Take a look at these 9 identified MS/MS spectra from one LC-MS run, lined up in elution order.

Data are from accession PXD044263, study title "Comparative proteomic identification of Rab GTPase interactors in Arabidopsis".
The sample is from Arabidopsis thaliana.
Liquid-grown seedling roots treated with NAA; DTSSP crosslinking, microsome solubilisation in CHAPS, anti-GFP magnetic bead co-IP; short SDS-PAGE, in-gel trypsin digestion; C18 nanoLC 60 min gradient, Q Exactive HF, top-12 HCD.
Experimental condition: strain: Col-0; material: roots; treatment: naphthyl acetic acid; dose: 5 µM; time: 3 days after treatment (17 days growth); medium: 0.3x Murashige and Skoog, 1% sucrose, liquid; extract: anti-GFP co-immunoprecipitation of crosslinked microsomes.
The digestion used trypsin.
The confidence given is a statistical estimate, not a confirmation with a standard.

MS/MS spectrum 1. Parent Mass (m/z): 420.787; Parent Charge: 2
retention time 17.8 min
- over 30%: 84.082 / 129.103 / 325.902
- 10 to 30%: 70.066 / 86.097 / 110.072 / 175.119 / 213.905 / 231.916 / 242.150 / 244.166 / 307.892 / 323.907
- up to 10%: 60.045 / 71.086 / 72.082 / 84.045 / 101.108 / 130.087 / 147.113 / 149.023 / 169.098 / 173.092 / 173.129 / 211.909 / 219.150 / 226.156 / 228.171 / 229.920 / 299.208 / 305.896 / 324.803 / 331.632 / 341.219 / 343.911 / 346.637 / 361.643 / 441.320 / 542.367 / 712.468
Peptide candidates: {"KGIAVKPK": "probable"}
Formula: C39H73N11O9; Matched intensity: 57%; Precursor neutral mass: 839.559 Da; Residues the ladder does not order: G2-I3, A4-K6
Fragment assignments:
70.07 Imm-P
72.08 Imm-V
84.08 Imm-K-NH3
86.10 Imm-L/I
101.11 a1
129.10 y1-H2O
130.09 y1-NH3
147.11 y1
169.10 b2-NH3
226.16 b5-H2O^2+
242.15 int GIA
244.17 y2
299.21 b3
341.22 int GIAV
542.37 y5
712.47 y7

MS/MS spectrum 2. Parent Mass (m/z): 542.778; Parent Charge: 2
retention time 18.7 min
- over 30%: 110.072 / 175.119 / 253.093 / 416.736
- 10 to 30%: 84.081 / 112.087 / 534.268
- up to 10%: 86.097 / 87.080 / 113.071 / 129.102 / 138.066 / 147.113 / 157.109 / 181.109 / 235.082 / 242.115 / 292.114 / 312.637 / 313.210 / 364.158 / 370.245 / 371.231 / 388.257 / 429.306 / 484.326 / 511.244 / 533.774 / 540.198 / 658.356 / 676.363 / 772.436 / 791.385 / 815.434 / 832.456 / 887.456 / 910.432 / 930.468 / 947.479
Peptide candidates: {"HDSAETIRR": "secure"}
Formula: C43H73N17O16; Matched intensity: 75%; Precursor neutral mass: 1083.541 Da; Residues the ladder does not order: S3-E5, T6-R8
Fragment assignments:
86.10 Imm-L/I
110.07 Imm-H
112.09 Imm-R-NH3
157.11 y1-H2O
175.12 y1
235.08 b2-H2O
253.09 b2
313.21 y2-H2O
416.74 y7^2+
533.77 p-H2O^2+
534.27 p-NH3^2+
540.20 b5
815.43 y7-NH3
832.46 y7
910.43 b8
930.47 y8-NH3
947.48 y8

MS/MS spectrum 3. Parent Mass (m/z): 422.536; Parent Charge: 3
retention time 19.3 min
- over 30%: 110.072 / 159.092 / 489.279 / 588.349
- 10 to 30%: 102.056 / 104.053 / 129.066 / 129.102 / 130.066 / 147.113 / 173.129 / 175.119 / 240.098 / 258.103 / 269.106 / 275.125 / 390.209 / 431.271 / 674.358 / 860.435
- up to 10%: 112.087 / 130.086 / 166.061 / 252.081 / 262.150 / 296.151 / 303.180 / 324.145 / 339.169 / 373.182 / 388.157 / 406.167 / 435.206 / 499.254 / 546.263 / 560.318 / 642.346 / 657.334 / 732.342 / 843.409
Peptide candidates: {"MHHWNEQRK": "secure"}
Formula: C54H80N20O14S; Matched intensity: 59%; Precursor neutral mass: 1264.586 Da; Residues the ladder does not order: M1-H2, Q7-R8
Fragment assignments:
102.06 Imm-E
104.05 Imm-M
110.07 Imm-H
112.09 Imm-R-NH3
129.10 y1-H2O
130.09 y1-NH3
147.11 y1
159.09 Imm-W
269.11 b2
275.13 int HH
296.15 int HW-CO
324.15 int HW
388.16 b3-H2O
406.17 b3
431.27 y3
499.25 y7^2+
560.32 y4
657.33 y5-NH3
674.36 y5
843.41 y6-NH3
860.44 y6

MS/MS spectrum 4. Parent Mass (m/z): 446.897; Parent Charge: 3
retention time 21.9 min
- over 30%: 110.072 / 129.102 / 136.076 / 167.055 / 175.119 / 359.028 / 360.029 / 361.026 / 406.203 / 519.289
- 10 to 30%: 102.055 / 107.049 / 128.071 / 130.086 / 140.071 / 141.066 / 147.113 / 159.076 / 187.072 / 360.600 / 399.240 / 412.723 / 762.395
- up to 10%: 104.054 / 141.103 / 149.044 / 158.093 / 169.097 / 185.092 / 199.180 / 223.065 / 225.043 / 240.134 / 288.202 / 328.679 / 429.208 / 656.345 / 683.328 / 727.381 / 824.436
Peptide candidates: {"GEEKAPAHLGSSR": "secure"}
Formula: C55H91N19O20; Matched intensity: 39%; Precursor neutral mass: 1337.669 Da; Residues the ladder does not order: G1-E2, E3-A5, G10-S12
Fragment assignments:
102.06 Imm-E
110.07 Imm-H
158.09 y1-NH3
159.08 a2
175.12 y1
187.07 b2
240.13 int APA
328.68 y6^2+
406.20 y4
412.72 y8^2+
519.29 y5
656.35 y6
683.33 b7
727.38 y7
824.44 y8

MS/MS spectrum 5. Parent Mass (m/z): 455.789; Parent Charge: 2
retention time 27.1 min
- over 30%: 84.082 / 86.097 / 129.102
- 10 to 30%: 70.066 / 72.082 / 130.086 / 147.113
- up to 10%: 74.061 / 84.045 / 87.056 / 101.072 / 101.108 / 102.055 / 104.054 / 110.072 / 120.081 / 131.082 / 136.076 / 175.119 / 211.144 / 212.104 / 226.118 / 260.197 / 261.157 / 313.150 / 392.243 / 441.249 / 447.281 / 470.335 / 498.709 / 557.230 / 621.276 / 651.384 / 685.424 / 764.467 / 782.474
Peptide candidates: {"KPNTPLLK": "secure"}
Formula: C42H75N11O11; Matched intensity: 79%; Precursor neutral mass: 909.563 Da; Residues the ladder does not order: N3-T4, P5-L6
Fragment assignments:
70.07 Imm-P
74.06 Imm-T
84.08 Imm-K-NH3
86.10 Imm-L/I
87.06 Imm-N
101.11 a1
129.10 y1-H2O
130.09 y1-NH3
147.11 y1
260.20 y2
313.15 int PNT
441.25 b4
447.28 p-NH3^2+
470.34 y4
651.38 b6
685.42 y6
764.47 b7
782.47 y7

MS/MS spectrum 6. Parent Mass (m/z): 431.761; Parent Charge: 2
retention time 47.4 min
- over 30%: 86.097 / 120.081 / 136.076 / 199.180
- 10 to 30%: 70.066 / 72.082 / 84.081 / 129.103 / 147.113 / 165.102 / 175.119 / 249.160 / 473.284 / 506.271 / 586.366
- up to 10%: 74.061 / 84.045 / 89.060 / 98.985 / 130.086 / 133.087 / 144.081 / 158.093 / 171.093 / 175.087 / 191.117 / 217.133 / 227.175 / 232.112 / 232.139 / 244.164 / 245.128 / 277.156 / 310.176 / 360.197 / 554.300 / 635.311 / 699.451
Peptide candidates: {"YLILQGR": "secure"}
Formula: C40H67N11O10; Matched intensity: 57%; Precursor neutral mass: 861.507 Da; Residues the ladder does not order: none
Fragment assignments:
84.05 Imm-Q-NH3
86.10 Imm-L/I
136.08 Imm-Y
158.09 y1-NH3
175.12 y1
199.18 int LI-CO
227.18 int LI
232.14 y2
249.16 a2
277.16 b2
360.20 y3
473.28 y4
586.37 y5
699.45 y6

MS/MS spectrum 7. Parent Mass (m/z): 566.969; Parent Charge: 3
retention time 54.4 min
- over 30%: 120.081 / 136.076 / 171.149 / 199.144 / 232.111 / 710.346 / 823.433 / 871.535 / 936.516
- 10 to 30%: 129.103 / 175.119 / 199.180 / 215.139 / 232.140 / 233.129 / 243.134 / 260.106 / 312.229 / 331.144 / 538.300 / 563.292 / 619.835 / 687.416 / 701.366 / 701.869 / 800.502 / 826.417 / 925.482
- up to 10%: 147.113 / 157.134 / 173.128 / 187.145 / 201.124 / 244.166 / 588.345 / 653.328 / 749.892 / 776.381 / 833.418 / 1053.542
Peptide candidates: {"LSPYLGLSHDRLDGR": "probable"}
Formula: C74H119N23O23; Matched intensity: 20%; Precursor neutral mass: 1697.885 Da; Residues the ladder does not order: L1-S2, G6-D13
Fragment assignments:
136.08 Imm-Y
173.13 a2
175.12 y1
201.12 b2
232.14 y2
563.29 y10^2+
619.84 y11^2+
701.37 y12^2+
701.87 y12^2+ isotope
749.89 y13^2+
Probably co-isolated: C[+57.0215]VAIVASAALR (2+), giving b2 260.11, b3 331.14, y6 588.35, y7 687.42, y8 800.50, y9 871.54

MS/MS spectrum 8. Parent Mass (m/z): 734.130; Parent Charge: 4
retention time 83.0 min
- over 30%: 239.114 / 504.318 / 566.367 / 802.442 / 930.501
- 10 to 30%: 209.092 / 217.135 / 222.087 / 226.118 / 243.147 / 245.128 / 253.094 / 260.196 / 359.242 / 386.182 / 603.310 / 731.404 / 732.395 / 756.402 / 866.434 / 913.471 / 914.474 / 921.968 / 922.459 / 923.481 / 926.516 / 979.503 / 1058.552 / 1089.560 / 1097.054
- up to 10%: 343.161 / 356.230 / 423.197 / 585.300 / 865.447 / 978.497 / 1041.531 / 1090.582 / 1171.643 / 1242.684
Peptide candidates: {"THFGGLKDEDRIFTNLYGLHDPFLK": "probable"}
Formula: C136H201N35O38; Matched intensity: 37%; Precursor neutral mass: 2932.491 Da; Residues the ladder does not order: T1-H2, G4-K7, D8-Y17, G18-L19, H20-D21, P22-F23, L24-K25
Fragment assignments:
239.11 b2
260.20 y2
356.23 int GGLK
386.18 b3
423.20 int GLHD
504.32 y4
756.40 y6
926.52 y8
978.50 p^3+
1097.05 y18^2+

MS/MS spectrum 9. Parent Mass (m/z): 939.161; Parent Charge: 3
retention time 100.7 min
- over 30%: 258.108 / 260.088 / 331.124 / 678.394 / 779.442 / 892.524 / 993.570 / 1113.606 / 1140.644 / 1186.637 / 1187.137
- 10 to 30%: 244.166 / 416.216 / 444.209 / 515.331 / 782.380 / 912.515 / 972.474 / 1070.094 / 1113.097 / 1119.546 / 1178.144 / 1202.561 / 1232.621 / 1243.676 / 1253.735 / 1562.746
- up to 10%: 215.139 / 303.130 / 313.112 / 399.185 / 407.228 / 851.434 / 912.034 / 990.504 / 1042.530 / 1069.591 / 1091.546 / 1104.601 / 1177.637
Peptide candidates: {"SGDAIFSSIDRVNAELFTLTYGAIVR": "probable"}
Formula: C126H199N33O40; Matched intensity: 77%; Precursor neutral mass: 2814.461 Da; Residues the ladder does not order: S1-D3, S8-E15, G22-R26
Fragment assignments:
215.14 int TL
260.09 b3
303.13 a4
313.11 b4-H2O
331.12 b4
416.22 a5
444.21 b5
515.33 y5
678.39 y6
779.44 y7
892.52 y8
993.57 y9
1069.59 y19^2+
1070.09 y19^2+ isotope
1113.10 y20^2+
1113.61 y20^2+ isotope
1140.64 y10
1177.64 y21-H2O^2+
1186.64 y21^2+
1187.14 y21^2+ isotope
1253.74 y11
1562.75 b15